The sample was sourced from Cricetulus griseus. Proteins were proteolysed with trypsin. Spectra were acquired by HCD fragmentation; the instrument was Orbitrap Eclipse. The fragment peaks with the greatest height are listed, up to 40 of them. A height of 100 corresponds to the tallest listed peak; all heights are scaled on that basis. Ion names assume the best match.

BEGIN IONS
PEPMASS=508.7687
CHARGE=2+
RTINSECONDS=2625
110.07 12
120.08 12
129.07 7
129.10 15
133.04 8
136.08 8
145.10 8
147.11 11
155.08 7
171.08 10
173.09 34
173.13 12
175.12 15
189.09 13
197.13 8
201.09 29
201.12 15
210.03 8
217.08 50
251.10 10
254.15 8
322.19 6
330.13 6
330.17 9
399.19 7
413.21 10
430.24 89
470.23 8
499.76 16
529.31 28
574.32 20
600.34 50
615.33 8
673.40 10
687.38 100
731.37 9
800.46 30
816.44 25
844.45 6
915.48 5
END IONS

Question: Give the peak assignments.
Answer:
173.13,LS-28 internal
175.12,y1
189.09,a2
197.13,VP internal
201.12,LS internal
217.08,b2
330.17,b3
399.19,b4-18
413.21,y4-17
430.24,y4
470.23,b5-18
529.31,y5
600.34,y6
687.38,y7
800.46,y8
915.48,y9

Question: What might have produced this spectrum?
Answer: TDLSAVPASR (prob. 0.99)

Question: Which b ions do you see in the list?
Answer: b2 and b3.